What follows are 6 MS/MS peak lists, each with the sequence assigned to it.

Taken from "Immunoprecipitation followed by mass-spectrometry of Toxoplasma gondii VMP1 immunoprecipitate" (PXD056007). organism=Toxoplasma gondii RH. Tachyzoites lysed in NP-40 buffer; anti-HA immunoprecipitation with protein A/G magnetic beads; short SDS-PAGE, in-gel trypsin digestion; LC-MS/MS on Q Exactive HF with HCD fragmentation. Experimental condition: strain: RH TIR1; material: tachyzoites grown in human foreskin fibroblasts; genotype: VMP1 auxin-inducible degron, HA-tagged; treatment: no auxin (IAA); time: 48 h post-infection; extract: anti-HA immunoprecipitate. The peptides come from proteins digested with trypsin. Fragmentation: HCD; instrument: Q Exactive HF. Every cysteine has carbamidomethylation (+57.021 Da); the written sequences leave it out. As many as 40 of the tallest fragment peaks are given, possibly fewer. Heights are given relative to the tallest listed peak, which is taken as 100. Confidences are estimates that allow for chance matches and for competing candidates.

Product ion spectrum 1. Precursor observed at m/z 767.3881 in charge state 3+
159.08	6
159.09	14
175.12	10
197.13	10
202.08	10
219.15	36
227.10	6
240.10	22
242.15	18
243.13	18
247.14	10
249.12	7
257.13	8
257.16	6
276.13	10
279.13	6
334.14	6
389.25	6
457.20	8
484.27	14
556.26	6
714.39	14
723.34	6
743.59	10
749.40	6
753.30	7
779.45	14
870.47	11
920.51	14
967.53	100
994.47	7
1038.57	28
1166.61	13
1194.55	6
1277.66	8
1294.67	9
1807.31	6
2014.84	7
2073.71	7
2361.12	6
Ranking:
1) FVNSYTFFQQAPGVTSHLTR, fairly confident, 90%
Mods: none
Molecular formula: C106H154N28O30
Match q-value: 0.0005
Protein match: non-specific serine/threonine protein kinase (BN1205_071990, A0A0F7UVV5)
Fragment matches:
159.08	6	none
159.09	14	none
175.12	10	y1
197.13	10	none
202.08	10	internal NS
219.15	36	a2
227.10	6	none
240.10	22	none
242.15	18	none
243.13	18	none
247.14	10	b2
249.12	7	internal TF
257.13	8	internal QQ
257.16	6	none
276.13	10	internal FQ
279.13	6	none
334.14	6	none
389.25	6	y3
457.20	8	none
484.27	14	y9²⁺
556.26	6	none
714.39	14	y6
723.34	6	none
743.59	10	none
749.40	6	none
753.30	7	none
779.45	14	none
870.47	11	y8
920.51	14	none
967.53	100	y9
994.47	7	none
1038.57	28	y10
1166.61	13	y11
1194.55	6	none
1277.66	8	y12-NH3
1294.67	9	y12
1807.31	6	none
2014.84	7	none
2073.71	7	none
2361.12	6	none

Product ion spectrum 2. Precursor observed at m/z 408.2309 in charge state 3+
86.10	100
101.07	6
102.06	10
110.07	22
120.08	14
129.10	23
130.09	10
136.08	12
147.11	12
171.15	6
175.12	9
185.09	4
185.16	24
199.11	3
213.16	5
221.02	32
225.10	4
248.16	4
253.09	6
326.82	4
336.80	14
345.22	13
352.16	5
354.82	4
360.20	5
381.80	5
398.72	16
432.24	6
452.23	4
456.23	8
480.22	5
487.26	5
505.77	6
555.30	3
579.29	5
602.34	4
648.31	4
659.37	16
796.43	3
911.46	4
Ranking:
1) IVVDHGAVSPTK, confident, 99%
Mods: none
Molecular formula: C54H91N15O17
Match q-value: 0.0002
Fragment matches:
86.10	100	immonium L/I
101.07	6	none
102.06	10	none
110.07	22	immonium H
120.08	14	none
129.10	23	y1-H2O
130.09	10	y1-NH3
136.08	12	none
147.11	12	y1
171.15	6	none
175.12	9	none
185.09	4	internal SP
185.16	24	a2
199.11	3	internal PT
213.16	5	b2
221.02	32	none
225.10	4	internal DH-CO
248.16	4	y2
253.09	6	internal DH
326.82	4	none
336.80	14	none
345.22	13	y3
352.16	5	internal VDH
354.82	4	none
360.20	5	none
381.80	5	none
398.72	16	y8²⁺
432.24	6	y4
452.23	4	none
456.23	8	y9²⁺
480.22	5	none
487.26	5	none
505.77	6	y10²⁺
555.30	3	y11²⁺
579.29	5	none
602.34	4	y6
648.31	4	none
659.37	16	y7
796.43	3	y8
911.46	4	y9

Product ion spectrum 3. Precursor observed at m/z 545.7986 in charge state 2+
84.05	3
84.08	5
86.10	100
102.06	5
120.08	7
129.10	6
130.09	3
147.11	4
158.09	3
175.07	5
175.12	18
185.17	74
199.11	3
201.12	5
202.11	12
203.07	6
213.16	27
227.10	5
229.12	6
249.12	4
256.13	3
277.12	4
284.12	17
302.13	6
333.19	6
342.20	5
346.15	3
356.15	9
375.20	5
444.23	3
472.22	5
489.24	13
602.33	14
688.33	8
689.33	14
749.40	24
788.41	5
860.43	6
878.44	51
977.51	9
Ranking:
1) IVEFINAER, confident, 99%
Mods: none
Molecular formula: C49H79N13O15
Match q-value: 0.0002
Fragment matches:
84.05	3	immonium E-H2O
84.08	5	none
86.10	100	immonium L/I
102.06	5	immonium E
120.08	7	immonium F
129.10	6	none
130.09	3	none
147.11	4	none
158.09	3	y1-NH3
175.07	5	none
175.12	18	y1
185.17	74	a2
199.11	3	none
201.12	5	internal VE-CO
202.11	12	none
203.07	6	none
213.16	27	b2
227.10	5	none
229.12	6	internal VE
249.12	4	internal EF-CO
256.13	3	none
277.12	4	internal EF
284.12	17	none
302.13	6	none
333.19	6	none
342.20	5	b3
346.15	3	none
356.15	9	none
375.20	5	y3
444.23	3	none
472.22	5	y4-NH3
489.24	13	y4
602.33	14	y5
688.33	8	none
689.33	14	none
749.40	24	y6
788.41	5	none
860.43	6	y7-H2O
878.44	51	y7
977.51	9	y8

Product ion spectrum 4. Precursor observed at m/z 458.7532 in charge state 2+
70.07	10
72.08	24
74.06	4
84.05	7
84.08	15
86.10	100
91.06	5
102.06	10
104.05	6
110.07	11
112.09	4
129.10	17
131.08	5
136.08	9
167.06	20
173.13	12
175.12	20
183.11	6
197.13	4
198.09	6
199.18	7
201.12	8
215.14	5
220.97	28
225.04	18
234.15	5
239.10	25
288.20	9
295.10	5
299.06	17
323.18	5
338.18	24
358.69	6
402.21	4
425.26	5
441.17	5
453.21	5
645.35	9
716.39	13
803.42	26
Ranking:
1) ISAGYHLR, confident, 99%
Mods: none
Molecular formula: C41H65N13O11
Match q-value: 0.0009
Fragment matches:
70.07	10	none
72.08	24	none
74.06	4	none
84.05	7	none
84.08	15	none
86.10	100	immonium L/I
91.06	5	none
102.06	10	none
104.05	6	none
110.07	11	immonium H
112.09	4	immonium R-NH3
129.10	17	none
131.08	5	none
136.08	9	immonium Y
167.06	20	none
173.13	12	a2
175.12	20	y1
183.11	6	b2-H2O
197.13	4	none
198.09	6	none
199.18	7	none
201.12	8	b2
215.14	5	none
220.97	28	none
225.04	18	none
234.15	5	none
239.10	25	none
288.20	9	y2
295.10	5	none
299.06	17	none
323.18	5	y5²⁺
338.18	24	none
358.69	6	y6²⁺
402.21	4	y7²⁺
425.26	5	y3
441.17	5	none
453.21	5	none
645.35	9	y5
716.39	13	y6
803.42	26	y7

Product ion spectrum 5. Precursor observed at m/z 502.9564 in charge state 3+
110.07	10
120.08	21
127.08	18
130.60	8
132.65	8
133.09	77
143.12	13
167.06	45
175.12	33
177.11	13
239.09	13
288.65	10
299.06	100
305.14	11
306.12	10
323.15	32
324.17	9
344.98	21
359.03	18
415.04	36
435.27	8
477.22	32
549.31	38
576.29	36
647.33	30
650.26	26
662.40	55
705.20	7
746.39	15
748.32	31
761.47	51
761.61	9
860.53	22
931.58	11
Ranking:
1) HGQPGVAVVLNFLR, confident, 99%
Mods: none
Molecular formula: C69H111N21O17
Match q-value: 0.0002
Fragment matches:
110.07	10	immonium H
120.08	21	immonium F
127.08	18	none
130.60	8	none
132.65	8	none
133.09	77	none
143.12	13	none
167.06	45	none
175.12	33	y1
177.11	13	none
239.09	13	none
288.65	10	b6²⁺
299.06	100	none
305.14	11	b3-H2O
306.12	10	b3-NH3
323.15	32	b3
324.17	9	b7²⁺
344.98	21	none
359.03	18	none
415.04	36	none
435.27	8	y3
477.22	32	b5
549.31	38	y4
576.29	36	b6
647.33	30	b7
650.26	26	none
662.40	55	y5
705.20	7	none
746.39	15	b8
748.32	31	none
761.47	51	y6
761.61	9	none
860.53	22	y7
931.58	11	y8

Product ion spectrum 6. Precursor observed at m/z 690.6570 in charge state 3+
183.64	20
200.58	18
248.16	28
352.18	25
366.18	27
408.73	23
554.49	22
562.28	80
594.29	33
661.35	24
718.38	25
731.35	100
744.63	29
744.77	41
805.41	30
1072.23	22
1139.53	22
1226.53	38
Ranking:
1) [Gln->pyro-Glu]-QGAKPEHISSSCSGVGAGETK, fairly confident, 90%
Mods: cyclisation to pyroglutamate on the N-terminus
Molecular formula: C84H136N26O33S
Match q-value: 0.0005
Protein match: Uncharacterized protein (BN1205_001260, B6KHP1)
Fragment matches:
183.64	20	none
200.58	18	none
248.16	28	y2
352.18	25	none
366.18	27	b7²⁺
408.73	23	none
554.49	22	none
562.28	80	y6
594.29	33	b6
661.35	24	y7
718.38	25	y8
731.35	100	b7
744.63	29	none
744.77	41	none
805.41	30	y9
1072.23	22	none
1139.53	22	none
1226.53	38	y13